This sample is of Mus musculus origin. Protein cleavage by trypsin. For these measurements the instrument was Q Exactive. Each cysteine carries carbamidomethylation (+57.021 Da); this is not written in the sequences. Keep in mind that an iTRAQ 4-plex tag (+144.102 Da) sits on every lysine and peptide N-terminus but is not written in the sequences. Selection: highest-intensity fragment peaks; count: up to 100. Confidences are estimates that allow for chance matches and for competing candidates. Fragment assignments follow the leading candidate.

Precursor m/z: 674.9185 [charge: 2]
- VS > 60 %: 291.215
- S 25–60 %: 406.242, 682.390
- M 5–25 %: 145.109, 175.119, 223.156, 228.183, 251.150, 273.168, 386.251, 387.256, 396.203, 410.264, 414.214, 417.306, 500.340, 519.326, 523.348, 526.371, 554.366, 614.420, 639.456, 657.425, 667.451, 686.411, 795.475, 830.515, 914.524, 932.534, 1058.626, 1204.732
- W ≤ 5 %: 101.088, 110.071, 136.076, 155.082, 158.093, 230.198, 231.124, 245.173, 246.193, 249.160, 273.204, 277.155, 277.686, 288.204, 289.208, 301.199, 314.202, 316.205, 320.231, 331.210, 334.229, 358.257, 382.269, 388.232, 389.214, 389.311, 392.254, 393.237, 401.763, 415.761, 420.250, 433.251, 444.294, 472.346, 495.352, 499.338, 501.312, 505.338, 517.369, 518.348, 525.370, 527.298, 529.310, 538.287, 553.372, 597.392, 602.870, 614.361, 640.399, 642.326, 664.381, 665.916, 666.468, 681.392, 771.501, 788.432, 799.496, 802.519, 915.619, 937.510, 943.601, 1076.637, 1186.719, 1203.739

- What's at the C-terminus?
  It is lysine (K).

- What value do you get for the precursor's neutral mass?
  1347.822 Da, which is the difference m/z − 1.00728 multiplied by 2.

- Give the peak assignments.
  110.07 imm(H); 136.08 imm(Y); 145.11 cleaved tag; 223.16 int(HI-CO); 249.16 int(IY-CO); 251.15 int(HI); 273.20 y1-H2O; 277.16 int(IY); 291.22 y1; 388.23 y2-H2O; 389.21 y2-NH3; 389.31 a1; 406.24 y2; 414.21 int(HIY); 415.76 b4++; 417.31 b1; 501.31 y3-H2O; 519.33 y3; 526.37 a2; 527.30 int(HIYI); 554.37 b2; 639.46 a3; 664.38 y4-H2O; 665.92 parent-H2O++; 667.45 b3; 682.39 y4; 795.48 y5; 802.52 a4; 830.52 b4; 914.52 y6-H2O; 932.53 y6; 943.60 b5; 1058.63 b6

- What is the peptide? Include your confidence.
  KHIYIDK, probability 0.99